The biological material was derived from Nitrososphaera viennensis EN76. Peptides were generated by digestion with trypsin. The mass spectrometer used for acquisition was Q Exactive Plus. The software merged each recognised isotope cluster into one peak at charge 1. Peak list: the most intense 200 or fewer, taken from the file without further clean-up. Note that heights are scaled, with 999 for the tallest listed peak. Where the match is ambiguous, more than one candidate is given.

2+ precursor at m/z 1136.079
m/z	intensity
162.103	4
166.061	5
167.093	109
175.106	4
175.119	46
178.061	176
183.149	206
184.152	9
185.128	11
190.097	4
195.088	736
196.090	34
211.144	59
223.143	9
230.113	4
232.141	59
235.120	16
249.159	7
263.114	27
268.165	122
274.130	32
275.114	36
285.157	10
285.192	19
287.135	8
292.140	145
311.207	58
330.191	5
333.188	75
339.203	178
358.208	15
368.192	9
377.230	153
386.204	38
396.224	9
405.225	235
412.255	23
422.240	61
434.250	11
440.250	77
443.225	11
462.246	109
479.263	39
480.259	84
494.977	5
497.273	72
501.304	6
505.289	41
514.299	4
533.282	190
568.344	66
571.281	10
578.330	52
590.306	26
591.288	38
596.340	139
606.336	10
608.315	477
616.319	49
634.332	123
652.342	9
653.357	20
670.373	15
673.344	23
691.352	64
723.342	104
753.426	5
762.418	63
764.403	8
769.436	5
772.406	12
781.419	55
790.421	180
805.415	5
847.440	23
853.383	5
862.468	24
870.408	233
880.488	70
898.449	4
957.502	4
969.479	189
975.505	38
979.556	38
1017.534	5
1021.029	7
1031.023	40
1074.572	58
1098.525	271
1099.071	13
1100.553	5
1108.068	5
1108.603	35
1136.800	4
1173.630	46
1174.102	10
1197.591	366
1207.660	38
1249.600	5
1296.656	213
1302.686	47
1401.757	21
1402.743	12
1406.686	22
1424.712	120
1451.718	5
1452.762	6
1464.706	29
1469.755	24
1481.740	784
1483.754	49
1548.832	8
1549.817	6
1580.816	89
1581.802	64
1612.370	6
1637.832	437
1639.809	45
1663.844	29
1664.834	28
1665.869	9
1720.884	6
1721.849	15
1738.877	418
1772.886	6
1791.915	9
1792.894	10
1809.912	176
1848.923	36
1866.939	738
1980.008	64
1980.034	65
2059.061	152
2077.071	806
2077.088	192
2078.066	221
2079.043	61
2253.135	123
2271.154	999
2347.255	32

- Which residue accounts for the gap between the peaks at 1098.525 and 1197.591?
  Gap of 99.066 observed, consistent with residue mass 99.068 for valine (V).

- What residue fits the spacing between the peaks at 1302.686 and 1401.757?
  Observed 99.071, residue mass 99.068, matched to valine (V).

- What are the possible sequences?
  GHPIGATGVGQVVEVFDQFTGR (firm, 99%)

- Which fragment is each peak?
  a2 (167.093) | y1 (175.119) | internal PI-CO (183.149) | internal PI-CO isotope (184.152) | b2 (195.088) | b2 isotope (196.090) | internal PI (211.144) | internal GAT (230.113) | y2 (232.141) | internal HP (235.120) | internal PIG (268.165) | b3-H2O (274.130) | internal VGQ (285.157) | internal GATG (287.135) | b3 (292.140) | y3 (333.188) | internal PIGA (339.203) | a4 (377.230) | b4 (405.225) | a5 (434.250) | internal PIGAT (440.250) | b5 (462.246) | y4 (480.259) | internal PIGATG (497.273) | a6 (505.289) | b6 (533.282) | y5-H2O (590.306) | y5-NH3 (591.288) | a7 (606.336) | y5 (608.315) | b7-H2O (616.319) | b7 (634.332) | b8-H2O (673.344) | b8 (691.352) | y6 (723.342) | b9-H2O (772.406) | b9 (790.421) | b10 (847.440) | y7-NH3 (853.383) | y7 (870.408) | y8 (969.479) | b11 (975.505) | b12 (1074.572) | y9 (1098.525) | b13 (1173.630) | y10 (1197.591) | y11 (1296.656) | b14 (1302.686) | b15 (1401.757) | y12 (1424.712) | y13-NH3 (1464.706) | y13 (1481.740) | y14 (1580.816) | y15 (1637.832) | b17 (1663.844) | b17 isotope (1664.834) | y16-NH3 (1721.849) | y16 (1738.877) | b18 (1791.915) | y17-NH3 (1792.894) | y17 (1809.912) | y18-H2O (1848.923) | y18 (1866.939) | y19 (1980.008) | y20-H2O (2059.061) | y20 (2077.071) | y20 isotope (2078.066) | b21-H2O (2079.043) | parent (2271.154)

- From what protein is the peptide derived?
  Acetoacetyl-CoA thiolase (NVIE_020330, A0A060HM92), residues 332 to 353.

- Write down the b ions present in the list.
  b2, b3, b4, b5, b6, b7, b8, b9, b10, b11, b12, b13, b14, b15, b17 and b18.